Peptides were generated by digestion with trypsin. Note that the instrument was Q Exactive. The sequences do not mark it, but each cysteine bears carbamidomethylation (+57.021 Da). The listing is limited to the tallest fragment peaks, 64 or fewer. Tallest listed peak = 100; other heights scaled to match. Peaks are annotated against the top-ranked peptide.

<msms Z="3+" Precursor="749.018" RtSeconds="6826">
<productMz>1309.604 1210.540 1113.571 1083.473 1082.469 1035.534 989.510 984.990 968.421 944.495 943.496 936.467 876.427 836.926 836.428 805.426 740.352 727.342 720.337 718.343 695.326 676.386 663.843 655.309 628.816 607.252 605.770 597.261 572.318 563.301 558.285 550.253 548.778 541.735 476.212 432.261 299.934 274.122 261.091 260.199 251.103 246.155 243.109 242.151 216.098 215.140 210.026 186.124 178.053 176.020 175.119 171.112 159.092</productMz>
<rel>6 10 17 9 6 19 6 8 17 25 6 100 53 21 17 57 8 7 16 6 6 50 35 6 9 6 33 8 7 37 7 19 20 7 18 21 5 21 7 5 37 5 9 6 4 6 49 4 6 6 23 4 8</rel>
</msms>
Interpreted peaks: 175.119 [y1], 432.261 [y4], 563.301 [y5], 676.386 [y6], 805.426 [y7], 936.467 [y8], 1035.534 [y9], 274.122 [b2], 968.421 [b8], 1082.469 [b9], 541.735 [b9²⁺], 1210.540 [b10], 605.770 [b10²⁺], 1309.604 [b11], 655.309 [b11²⁺], 476.212 [b8-NH3²⁺], 597.261 [b10-NH3²⁺], 243.109 [int. NQ], 261.091 [int. ME], 1083.473 [b9 isotope]
Matches:
- ICNENHTVNQVMEIMTVGR (very likely)
Molecular formula: C91H153N29O31S3
Calculated monoisotopic mass: 2244.0449 Da
Matched intensity: 51%
Bonds covered: 10 of 18
Neutral mass: 2244.032 Da
Order taken from the database: I1-C2, N3-V8, T16-G18